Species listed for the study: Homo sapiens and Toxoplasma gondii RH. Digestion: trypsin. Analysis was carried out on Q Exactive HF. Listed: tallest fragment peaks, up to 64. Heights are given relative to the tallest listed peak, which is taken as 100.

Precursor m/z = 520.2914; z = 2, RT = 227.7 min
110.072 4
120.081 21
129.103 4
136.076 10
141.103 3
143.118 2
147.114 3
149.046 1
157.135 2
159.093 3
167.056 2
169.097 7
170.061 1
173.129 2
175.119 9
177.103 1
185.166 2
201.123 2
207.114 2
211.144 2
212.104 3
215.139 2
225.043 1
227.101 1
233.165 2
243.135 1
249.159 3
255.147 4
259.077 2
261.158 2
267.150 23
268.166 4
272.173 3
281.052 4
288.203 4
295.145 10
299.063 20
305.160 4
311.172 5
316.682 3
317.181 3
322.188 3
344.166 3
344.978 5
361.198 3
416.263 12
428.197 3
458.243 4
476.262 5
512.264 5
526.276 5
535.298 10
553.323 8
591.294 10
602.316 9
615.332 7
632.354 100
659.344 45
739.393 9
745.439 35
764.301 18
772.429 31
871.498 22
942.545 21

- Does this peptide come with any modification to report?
  No, none to report.

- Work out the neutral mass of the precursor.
  1038.568 Da, where the mass equals 2 times (m/z − 1.00728).

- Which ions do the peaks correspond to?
  120.081 -> imm. F | 175.119 -> y(1) | 211.144 -> int. LP | 212.104 -> int. PN | 233.165 -> int. FL-CO | 261.158 -> int. FL | 267.150 -> a(2) | 295.145 -> b(2) | 305.160 -> y(2)-NH3 | 311.172 -> int. PNV | 316.682 -> y(5)++ | 322.188 -> y(2) | 458.243 -> int. PNVF | 535.298 -> y(4) | 615.332 -> y(5)-NH3 | 632.354 -> y(5) | 745.439 -> y(6)

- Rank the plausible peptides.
  FFLPNVFR
Probability: 0.98

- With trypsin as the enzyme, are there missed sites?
  No missed cleavages.

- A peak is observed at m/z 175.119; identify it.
  m/z 175.119, ion y(1), the last residue (R), charge 1+.

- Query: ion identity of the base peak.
  Peak at m/z 632.354, assigned y(5): the last 5 residues (PNVFR), charge 1+.

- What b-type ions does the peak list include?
  b2.